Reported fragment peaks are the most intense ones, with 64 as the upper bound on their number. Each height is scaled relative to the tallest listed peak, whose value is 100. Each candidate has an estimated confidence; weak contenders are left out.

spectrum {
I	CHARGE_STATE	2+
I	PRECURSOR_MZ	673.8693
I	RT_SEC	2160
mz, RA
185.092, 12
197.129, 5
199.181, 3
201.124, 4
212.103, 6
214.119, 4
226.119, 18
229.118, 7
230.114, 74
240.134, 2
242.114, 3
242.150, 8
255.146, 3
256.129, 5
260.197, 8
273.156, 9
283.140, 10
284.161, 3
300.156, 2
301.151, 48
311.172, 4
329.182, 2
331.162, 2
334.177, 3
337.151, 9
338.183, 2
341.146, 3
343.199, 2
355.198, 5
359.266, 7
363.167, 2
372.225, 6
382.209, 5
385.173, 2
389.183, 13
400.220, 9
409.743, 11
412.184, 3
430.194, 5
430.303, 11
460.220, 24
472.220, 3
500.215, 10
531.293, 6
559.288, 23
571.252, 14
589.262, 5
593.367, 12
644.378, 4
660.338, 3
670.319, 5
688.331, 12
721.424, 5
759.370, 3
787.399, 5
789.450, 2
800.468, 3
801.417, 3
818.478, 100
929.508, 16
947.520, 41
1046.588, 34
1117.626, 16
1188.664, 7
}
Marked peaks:
ion	m/z
int VE-CO	201.124
b_3-H2O+	212.103
int AAA	214.119
int PQ	226.119
int VE	229.118
b_3+	230.114
int AAV	242.150
y_2+	260.197
a_4+	273.156
b_4-H2O+	283.140
int AVE	300.156
b_4+	301.151
int YAV	334.177
y_3+	359.266
int QYA	363.167
a_5+	372.225
b_5-H2O+	382.209
int PQY	389.183
b_5+	400.220
y_7++	409.743
y_4+	430.303
int PQYA	460.220
int PQYAV	559.288
y_5+	593.367
y_6+	721.424
y_7+	818.478
y_8-H2O+	929.508
y_8+	947.520
y_9+	1046.588
y_10+	1117.626
y_11+	1188.664
Plausible peptides:
  SAAAVEPQYAVLK	99%
Modifications: none | Error: -0.1 ppm | Protein match: Exonuclease SbcC (sbcC, Q8KDA7) | Organism: Chlorobaculum tepidum | Observed mass: 1345.724 Da

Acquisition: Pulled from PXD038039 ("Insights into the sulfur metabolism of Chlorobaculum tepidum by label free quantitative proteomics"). Sampled organism(s): Chlorobaculum tepidum TLS. Sample conditions: material: extracellular sulfur globules; time: 40 hours post incubation. Protease used: trypsin. The technique used to fragment the peptides was HCD.